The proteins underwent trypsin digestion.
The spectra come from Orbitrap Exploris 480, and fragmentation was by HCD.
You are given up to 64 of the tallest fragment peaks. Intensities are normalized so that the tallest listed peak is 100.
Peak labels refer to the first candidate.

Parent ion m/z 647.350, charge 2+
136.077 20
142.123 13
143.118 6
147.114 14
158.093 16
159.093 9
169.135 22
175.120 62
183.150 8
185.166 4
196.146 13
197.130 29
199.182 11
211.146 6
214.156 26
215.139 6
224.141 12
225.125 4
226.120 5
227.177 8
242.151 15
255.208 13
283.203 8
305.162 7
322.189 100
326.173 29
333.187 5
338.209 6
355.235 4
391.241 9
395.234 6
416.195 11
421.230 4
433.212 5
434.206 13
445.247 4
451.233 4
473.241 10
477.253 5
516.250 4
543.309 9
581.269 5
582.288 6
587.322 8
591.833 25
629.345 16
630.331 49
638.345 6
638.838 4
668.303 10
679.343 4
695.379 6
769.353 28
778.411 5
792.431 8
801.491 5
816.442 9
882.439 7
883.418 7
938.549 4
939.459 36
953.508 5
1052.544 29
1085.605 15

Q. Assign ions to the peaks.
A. 158.09: y1-NH3; 175.12: y1; 214.16: a2; 224.14: b2-H2O; 225.13: b2-NH3; 242.15: b2; 338.21: b3-NH3; 355.24: b3; 395.23: b4-NH3; 416.20: y4-H2O; 433.21: y8-NH3++; 434.21: y4; 581.27: y5; 638.35: precursor-H2O++; 638.84: precursor-NH3++; 668.30: y6; 769.35: y7; 882.44: y8; 939.46: y9; 1052.54: y10

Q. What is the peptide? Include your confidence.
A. QLIGITSFGSDR [0.99]

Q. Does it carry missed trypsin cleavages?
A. None present.

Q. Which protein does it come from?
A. Peptidase S1 domain-containing protein (A0A8R2R116), residues 340 to 351.

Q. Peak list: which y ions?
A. y1, y4, y5, y6, y7, y8, y9 and y10.